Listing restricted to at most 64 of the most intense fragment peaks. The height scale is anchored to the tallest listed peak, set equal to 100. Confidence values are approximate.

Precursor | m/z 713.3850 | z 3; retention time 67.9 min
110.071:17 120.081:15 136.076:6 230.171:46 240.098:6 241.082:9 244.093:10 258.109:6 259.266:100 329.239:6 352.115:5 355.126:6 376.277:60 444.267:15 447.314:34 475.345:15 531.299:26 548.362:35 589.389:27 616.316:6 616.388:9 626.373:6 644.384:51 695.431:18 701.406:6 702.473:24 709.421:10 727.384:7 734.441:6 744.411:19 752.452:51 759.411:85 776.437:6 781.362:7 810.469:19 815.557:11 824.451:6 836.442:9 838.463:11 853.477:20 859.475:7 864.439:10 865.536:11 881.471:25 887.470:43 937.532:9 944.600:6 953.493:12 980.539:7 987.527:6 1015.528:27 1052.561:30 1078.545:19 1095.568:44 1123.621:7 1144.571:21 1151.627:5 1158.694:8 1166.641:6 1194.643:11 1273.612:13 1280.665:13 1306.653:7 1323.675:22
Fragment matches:
376.277	y(1)+
447.314	y(2)+
548.362	y(3)+
695.431	y(4)+
752.452	y(5)+
865.536	y(6)+
1123.621	y(8)+
329.239	b(1)+
444.267	b(2)+
531.299	b(3)+
644.384	b(4)+
759.411	b(5)+
887.470	b(6)+
1015.528	b(7)+
1144.571	b(8)+
1273.612	b(9)+
734.441	y(5)-H2O+
626.373	b(4)-H2O+
616.388	a(4)+
859.475	a(6)+
987.527	a(7)+
240.098	int(QE-H2O)
244.093	int(DQ)
258.109	int(QE)
120.081	immonium F
230.171	tag ion
First choice: [TMT6plex]-VDSLDQQEELGFTAK[TMT6plex] 99%
Chemical formula: C88[13C]8H154N20[15N]2O32; Monoisotopic mass: 2137.1309 Da; Precursor error: +1.1 ppm; Share of listed intensity explained: 51%; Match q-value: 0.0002; Protein match: DNA ligase (ligA, O31498); Protein's organism: Bacillus subtilis

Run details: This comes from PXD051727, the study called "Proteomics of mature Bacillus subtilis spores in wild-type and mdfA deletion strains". The sample was sourced from Bacillus subtilis PY79. The sample: strain: PY79; material: mature spores; extract: high pH reversed-phase peptide fraction; fraction: 2. Protein digestion was performed with trypsin. Spectra from Orbitrap Fusion.